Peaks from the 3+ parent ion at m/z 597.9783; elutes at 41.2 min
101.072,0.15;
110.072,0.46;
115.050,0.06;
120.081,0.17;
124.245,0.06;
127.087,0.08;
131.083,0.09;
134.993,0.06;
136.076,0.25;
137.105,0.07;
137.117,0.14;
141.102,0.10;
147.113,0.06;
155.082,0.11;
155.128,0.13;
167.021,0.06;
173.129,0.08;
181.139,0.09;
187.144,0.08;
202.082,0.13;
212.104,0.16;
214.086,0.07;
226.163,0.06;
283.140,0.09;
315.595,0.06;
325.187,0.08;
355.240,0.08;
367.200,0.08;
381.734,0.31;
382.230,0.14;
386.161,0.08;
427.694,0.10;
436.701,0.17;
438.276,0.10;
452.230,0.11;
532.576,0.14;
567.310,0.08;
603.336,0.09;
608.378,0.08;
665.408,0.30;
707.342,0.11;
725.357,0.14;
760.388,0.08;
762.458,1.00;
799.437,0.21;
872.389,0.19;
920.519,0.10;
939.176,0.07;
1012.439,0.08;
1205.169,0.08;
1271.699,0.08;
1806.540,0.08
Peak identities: 762.46 = y8+, 110.07 = imm. H, 381.73 = y8++, 665.41 = y7+, 872.39 = b8+, 436.70 = b8++, 212.10 = internal-PGG, 725.36 = b7+, 202.08 = b2+, 707.34 = b7-H2O+, 452.23 = b4+, 155.08 = internal-PG, 438.28 = y4+, 920.52 = y10+, 427.69 = b8-H2O++, 181.14 = y1+, 127.09 = internal-PG-CO, 1012.44 = b10-H2O+, 325.19 = internal-PGGL, 608.38 = y6+, 115.05 = internal-GG
Proposed sequence: SNIHSSVM(ox)ASPGGLSAVR(+6) - high
PTMs: oxidation on M8 and a heavy SILAC label on R18
Theoretical neutral mass: 1790.9041 Da
Precursor error: +5.0 ppm
Bonds covered: 9 of 17
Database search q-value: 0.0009
Precursor neutral mass: 1790.913 Da

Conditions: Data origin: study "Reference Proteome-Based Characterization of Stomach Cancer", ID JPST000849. Organism of origin: Homo sapiens. Experimental condition: strain: SNU-16; material: cells; health: stomach cancer; fraction: fraction 6. The enzyme used for digestion was trypsin. Fragmentation was carried out by HCD, with Q Exactive as the instrument.